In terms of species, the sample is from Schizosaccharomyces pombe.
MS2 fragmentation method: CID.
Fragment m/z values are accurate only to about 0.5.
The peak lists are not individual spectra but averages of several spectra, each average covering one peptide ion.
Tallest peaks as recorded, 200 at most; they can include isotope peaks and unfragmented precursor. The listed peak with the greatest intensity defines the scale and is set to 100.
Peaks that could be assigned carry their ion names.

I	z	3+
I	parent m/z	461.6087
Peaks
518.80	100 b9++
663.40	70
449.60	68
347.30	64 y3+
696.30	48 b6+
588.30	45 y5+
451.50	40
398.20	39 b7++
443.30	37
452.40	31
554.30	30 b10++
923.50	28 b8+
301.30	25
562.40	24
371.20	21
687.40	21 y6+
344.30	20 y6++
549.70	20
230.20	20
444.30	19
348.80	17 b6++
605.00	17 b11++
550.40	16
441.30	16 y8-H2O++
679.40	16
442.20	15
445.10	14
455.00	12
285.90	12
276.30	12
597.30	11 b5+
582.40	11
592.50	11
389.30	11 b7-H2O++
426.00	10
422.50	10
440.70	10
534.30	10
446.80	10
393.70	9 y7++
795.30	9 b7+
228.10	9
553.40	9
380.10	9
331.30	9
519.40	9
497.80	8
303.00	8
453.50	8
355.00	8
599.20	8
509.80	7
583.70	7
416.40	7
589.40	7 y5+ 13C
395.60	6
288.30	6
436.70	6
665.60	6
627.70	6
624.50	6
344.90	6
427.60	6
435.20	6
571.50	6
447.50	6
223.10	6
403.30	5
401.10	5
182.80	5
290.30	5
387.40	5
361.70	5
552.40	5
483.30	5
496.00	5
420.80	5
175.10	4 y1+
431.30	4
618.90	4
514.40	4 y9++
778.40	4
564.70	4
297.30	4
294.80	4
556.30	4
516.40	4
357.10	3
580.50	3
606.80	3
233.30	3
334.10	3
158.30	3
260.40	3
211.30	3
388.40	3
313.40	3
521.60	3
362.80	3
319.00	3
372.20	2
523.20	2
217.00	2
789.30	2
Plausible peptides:
1. QNLQIVVQIATR [99%]
Chemical formula: C60H107N19O18
Share of listed intensity explained: 37%
Protein match: Probable clathrin heavy chain (chc1, Q10161)
Position in protein: 674-685
Taxon: Schizosaccharomyces pombe